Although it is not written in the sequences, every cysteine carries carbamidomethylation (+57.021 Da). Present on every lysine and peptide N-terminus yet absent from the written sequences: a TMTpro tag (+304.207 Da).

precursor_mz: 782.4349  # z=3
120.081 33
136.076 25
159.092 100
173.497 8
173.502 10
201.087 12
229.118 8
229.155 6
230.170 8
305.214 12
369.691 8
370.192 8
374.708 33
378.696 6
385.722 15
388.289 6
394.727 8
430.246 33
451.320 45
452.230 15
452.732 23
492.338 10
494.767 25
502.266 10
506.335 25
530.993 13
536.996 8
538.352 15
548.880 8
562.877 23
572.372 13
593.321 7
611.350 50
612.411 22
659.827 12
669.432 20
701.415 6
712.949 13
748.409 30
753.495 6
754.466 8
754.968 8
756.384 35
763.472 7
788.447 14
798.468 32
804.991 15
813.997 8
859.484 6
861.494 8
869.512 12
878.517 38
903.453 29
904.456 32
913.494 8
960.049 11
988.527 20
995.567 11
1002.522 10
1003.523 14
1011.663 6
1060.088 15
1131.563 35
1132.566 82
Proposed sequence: GPLSEAELALFDPYSK (0.99)
Monoisotopic mass: 2344.2812 Da | Precursor error: +0.7 ppm | Bond coverage: 9 of 15 | From protein: Sorting nexin-15 (Snx15, Q4V896) | Location: 206-221 | Neutral mass: 2344.283 Da | Order taken from the database: G1-L3, S4-E5, L8-F11
Ions assigned: 120.081 (imm F), 136.076 (imm Y), 305.214 (intact tag), 451.320 (y1), 538.352 (y2), 572.372 (b3), 701.415 (y3), 788.447 (b5), 798.468 (y4), 859.484 (b6), 913.494 (y5), 988.527 (b7)

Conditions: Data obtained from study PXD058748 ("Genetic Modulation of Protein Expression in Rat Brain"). Species: Rattus norvegicus. Sample conditions: material: whole brain. Proteolysis: trypsin. Spectra were acquired by HCD fragmentation; the instrument was Orbitrap Fusion.